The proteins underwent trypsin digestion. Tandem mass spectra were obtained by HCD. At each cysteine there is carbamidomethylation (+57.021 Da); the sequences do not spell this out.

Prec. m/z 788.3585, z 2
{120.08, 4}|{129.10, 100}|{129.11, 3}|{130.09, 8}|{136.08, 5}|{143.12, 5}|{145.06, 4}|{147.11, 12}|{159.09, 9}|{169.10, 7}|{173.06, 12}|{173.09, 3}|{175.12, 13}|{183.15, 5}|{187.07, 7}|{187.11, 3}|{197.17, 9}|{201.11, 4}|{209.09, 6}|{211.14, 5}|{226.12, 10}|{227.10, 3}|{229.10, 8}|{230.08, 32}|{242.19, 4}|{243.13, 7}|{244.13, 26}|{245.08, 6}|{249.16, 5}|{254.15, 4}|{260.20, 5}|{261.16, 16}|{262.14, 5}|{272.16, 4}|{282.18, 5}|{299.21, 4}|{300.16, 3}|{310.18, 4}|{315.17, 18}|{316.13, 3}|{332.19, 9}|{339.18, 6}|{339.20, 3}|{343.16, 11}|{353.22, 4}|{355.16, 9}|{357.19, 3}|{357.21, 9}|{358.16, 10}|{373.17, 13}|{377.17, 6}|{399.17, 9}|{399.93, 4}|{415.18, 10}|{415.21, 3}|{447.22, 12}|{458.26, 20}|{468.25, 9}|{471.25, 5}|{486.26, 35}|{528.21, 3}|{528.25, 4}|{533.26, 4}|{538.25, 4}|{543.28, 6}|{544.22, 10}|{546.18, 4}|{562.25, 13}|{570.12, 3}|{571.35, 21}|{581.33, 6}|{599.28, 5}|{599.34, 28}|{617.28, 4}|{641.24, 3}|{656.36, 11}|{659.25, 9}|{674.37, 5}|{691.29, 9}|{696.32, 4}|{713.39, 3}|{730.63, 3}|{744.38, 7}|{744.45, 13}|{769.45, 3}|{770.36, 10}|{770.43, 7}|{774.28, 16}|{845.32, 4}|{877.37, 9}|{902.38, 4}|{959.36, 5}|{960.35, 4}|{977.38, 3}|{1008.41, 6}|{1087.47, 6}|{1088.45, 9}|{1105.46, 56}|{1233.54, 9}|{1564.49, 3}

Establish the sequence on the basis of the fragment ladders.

The precursor at m/z 788.3585 with charge 2+ has a neutral mass of 1574.702 Da.

We read the y series from the C-terminus, starting from water plus a proton (19.018):
y1 147.11: +128.09 = K
y2 261.16: +114.05 = N
y3 332.19: +71.03 = A
y4 447.22: +115.03 = D
y5 562.25: +115.03 = D
y6 691.29: +129.04 = E
y7 877.37: +186.08 = W
y8 1008.41: +131.04 = M
y9 1105.46: +97.05 = P
Delta mass, final y ion to intact peptide (MH+): 470.25 = a gap that this step does not resolve

We read the b series from the N-terminus, starting from a proton (1.007):
b? 173.06: +172.05 = a mass that would fit D + G
b? 230.08: +57.02 = G
b? 343.16: +113.08 = L/I

Given the precursor mass, the b ion at 343.16 and the y ion at 1105.46 break bonds that are 128.10 apart: K

So far the sequence reads {172.05}GLKPMWEDDANK, with masses in place of the unread parts. L is written for L/I.

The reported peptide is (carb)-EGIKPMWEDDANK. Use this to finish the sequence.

172.05 = (carb)-E (calculated 172.048)
The peptide's calculated mass is 1574.704 Da.

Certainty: confident
Labelled peaks: y1-H2O = 129.10, y1-NH3 = 130.09, a1 = 145.06, y1 = 147.11, imm(W) = 159.09, b1 = 173.06, b2 = 230.08, y2-NH3 = 244.13, y2 = 261.16, internal GIK = 299.21, a3 = 315.17, y3 = 332.19, b3 = 343.16, internal KPM = 357.19, y4 = 447.22, internal KPMW = 543.28, internal PMWE = 544.22, internal WEDD = 546.18, y5 = 562.25, y10²⁺ = 617.28, internal PMWED = 659.25, y6 = 691.29, internal PMWEDD = 774.28, y7 = 877.37, y8 = 1008.41, y9-NH3 = 1088.45, y9 = 1105.46